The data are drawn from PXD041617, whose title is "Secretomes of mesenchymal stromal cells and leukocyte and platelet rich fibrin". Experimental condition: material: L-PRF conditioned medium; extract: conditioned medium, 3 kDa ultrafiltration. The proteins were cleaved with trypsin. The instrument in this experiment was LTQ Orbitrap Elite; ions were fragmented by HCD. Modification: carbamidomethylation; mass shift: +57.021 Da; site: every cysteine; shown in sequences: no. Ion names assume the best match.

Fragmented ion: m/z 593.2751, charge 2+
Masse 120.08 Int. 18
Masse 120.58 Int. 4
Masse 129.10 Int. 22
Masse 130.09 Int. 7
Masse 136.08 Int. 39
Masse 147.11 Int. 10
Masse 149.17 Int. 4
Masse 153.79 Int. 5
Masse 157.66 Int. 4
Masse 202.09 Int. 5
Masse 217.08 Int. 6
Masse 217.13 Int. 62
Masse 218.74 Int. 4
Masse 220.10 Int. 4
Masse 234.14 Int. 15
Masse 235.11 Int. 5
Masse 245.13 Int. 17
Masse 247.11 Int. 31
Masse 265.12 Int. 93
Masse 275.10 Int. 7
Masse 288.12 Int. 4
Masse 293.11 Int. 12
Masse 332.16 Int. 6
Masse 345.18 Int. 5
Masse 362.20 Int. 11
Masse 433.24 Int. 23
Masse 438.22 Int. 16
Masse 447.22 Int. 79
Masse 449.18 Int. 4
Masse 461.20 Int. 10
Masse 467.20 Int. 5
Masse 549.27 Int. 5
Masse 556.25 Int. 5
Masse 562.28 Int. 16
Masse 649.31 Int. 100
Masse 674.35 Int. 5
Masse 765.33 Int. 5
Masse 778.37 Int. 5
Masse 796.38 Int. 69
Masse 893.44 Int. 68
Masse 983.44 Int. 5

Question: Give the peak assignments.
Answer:
147.11  y1+ +K
234.14  y2+ +S
362.20  y3+ +Q
433.24  y4+ +A
562.28  y5+ +E
649.31  y6+ +S
796.38  y7+ +F
893.44  y8+ +P
447.22  y8++
293.11  b2+ +EY
129.10  y1-H2O+
130.09  y1-NH3+
345.18  y3-NH3+
778.37  y7-H2O+
438.22  y8-H2O++
275.10  b2-H2O+
265.12  a2+
217.08  SE internal
217.13  PF-CO internal
235.11  FS internal
245.13  PF internal
288.12  SEA internal
332.16  PFS internal
461.20  PFSE internal
120.08  immonium F
136.08  immonium Y

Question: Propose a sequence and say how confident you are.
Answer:
#1 EYPFSEAQSK (secure, 99%)

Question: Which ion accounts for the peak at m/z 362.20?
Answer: The ion observed at m/z 362.20 is y3+. It represents the last 3 residues (QSK), charge 1+.

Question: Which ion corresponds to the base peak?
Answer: Peak at m/z 649.31, assigned y6+: the last 6 residues (SEAQSK), charge 1+.

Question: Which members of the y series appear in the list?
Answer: y1, y2, y3, y4, y5, y6, y7 and y8.

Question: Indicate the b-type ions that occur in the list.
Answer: b2.